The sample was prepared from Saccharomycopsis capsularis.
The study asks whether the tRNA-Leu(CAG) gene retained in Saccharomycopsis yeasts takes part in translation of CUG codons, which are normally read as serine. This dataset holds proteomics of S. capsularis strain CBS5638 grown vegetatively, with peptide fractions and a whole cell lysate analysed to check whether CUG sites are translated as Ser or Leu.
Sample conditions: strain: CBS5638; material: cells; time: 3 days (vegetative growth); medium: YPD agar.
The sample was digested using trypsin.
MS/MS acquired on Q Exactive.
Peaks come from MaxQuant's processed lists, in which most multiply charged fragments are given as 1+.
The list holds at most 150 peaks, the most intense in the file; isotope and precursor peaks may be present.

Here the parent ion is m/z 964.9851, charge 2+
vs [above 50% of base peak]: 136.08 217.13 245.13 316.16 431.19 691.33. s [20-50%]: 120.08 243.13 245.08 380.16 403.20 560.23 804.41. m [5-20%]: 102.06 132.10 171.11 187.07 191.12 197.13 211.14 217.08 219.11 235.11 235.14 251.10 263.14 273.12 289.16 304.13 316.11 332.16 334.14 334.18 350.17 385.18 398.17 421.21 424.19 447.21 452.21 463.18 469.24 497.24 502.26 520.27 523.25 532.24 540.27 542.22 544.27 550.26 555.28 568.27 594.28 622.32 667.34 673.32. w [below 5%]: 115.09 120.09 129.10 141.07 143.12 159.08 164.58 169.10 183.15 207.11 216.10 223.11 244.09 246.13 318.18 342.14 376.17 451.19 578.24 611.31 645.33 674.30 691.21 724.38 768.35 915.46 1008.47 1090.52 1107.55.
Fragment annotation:
- 132.10: y1 +L
- 376.17: y3 +DE
- 447.21: y4 +A
- 235.11: b2 +FS
- 398.17: b3 +Y
- 497.24: b4 +V
- 568.27: b5 +A
- 243.13: y2-18
- 380.16: b3-18
- 550.26: b5-18
- 207.11: a2
- 469.24: a4
- 316.11: int(ADE)
- 332.16: int(PYA)
- 334.18: int(YVA)
- 350.17: int(SYV)
- 421.21: int(SYVA)
- 102.06: imm(E)
- 120.08: imm(F)
- 136.08: imm(Y)
Rank 1: FSYVAIGNVSALPYADEL, 90%
Mods: none
Molecular formula: C90H133N19O28
Calculated mass: 1927.9567 Da
Precursor error: -0.6 ppm
From protein: Cytochrome b-c1 complex subunit 2, mitochondrial (DASC09_023420, A0AAV5QKC1)
Residues the ladder does not order: F1-S2, I6-Y14, D16-E17